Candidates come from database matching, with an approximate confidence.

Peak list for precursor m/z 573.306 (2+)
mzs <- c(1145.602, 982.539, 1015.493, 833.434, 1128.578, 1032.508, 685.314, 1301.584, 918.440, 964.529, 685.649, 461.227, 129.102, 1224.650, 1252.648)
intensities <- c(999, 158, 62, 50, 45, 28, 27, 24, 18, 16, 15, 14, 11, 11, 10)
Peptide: IPNERPTRY, 0.90
Elemental formula: C50H80N16O15 | Matched intensity: 75% | Source protein: Enhancer of mRNA-decapping protein 3 (EDC3, Q96F86) | Location: 236-244 | Residues the ladder does not order: P2-R8
Ions assigned: 918.44 y7-NH3+ | 964.53 b8+ | 1015.49 y8-NH3+ | 1032.51 y8+ | 1145.60 prec+

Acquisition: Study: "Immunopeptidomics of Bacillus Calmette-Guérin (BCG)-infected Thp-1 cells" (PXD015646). Experimental condition: organism: Homo sapiens infected with Mycobacterium bovis BCG; strain: THP-1; material: macrophage-like cells (PMA-differentiated); treatment: infection with BCG-GFP; extract: HLA class I-bound peptides (W6/32 immunoprecipitation); fraction: pooled odd HPLC fractions. No protease was used to prepare these peptides. The spectra were recorded on Orbitrap Fusion Lumos.